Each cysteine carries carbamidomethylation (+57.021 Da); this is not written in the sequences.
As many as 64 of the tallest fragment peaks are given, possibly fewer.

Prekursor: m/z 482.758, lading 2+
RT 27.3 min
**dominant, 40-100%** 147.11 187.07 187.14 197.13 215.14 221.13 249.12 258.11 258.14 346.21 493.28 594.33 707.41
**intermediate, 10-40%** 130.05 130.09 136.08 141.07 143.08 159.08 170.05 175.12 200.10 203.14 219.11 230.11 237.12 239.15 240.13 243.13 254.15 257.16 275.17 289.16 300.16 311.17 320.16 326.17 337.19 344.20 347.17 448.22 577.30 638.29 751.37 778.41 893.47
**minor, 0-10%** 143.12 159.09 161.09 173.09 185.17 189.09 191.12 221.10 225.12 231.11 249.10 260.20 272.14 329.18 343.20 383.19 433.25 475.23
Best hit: AGEITFAQK
How sure: almost certain
Intensity explained: 46%; Bond coverage: 7 of 8; Organism: Equus caballus; Neutral mass: 963.501 Da; Stretches of unproven order: G2-E3
Explained peaks: 594.33 y5 | 258.11 b3 | 346.21 y3 | 258.14 y2-NH3 | 493.28 y4 | 147.11 y1 | 707.41 y6 | 257.16 y2-H2O | 275.17 y2 | 130.09 y1-NH3 | 230.11 a3 | 320.16 int(TFA) | 893.47 y8 | 347.17 int(FAQ) | 448.22 int(TFAQ) | 300.16 int(GEI) | 577.30 y5-NH3 | 329.18 y3-NH3 | 433.25 int(ITFA)

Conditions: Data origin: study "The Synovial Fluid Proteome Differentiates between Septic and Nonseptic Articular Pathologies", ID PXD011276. The sample analysed here came from Equus caballus. Sample conditions: material: synovial fluid; health: osteochondrosis; extract: ProteoMiner low-abundance protein enrichment, on-bead tryptic digest. Proteins were digested with trypsin. Recorded on Q Exactive.